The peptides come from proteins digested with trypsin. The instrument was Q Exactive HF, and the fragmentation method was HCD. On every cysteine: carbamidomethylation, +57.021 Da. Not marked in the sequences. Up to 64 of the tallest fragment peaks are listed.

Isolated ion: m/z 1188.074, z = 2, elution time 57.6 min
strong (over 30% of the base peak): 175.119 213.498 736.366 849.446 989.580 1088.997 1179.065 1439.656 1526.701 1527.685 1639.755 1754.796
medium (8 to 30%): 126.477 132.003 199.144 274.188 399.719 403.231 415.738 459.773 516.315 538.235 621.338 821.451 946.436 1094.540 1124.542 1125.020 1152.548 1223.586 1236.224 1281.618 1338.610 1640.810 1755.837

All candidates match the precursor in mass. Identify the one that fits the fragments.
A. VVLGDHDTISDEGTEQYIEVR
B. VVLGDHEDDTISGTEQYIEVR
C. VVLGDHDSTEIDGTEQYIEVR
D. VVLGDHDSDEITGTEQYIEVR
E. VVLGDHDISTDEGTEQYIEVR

Option E. The matched b and y ions number 17 for A, 13 for B, 15 for C, 15 for D and 19 for E.

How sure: 99%
Ions assigned: 175.12 y1 | 199.14 b2 | 274.19 y2 | 403.23 y3 | 516.32 y4 | 621.34 b6 | 736.37 b7 | 821.45 a8 | 849.45 b8 | 946.44 y16++ | 1089.00 y19++ | 1094.54 y9 | 1152.55 b11 | 1179.07 prec-H2O++ | 1223.59 y10 | 1281.62 b12 | 1338.61 b13 | 1439.66 b14 | 1526.70 y13 | 1639.76 y14 | 1754.80 y15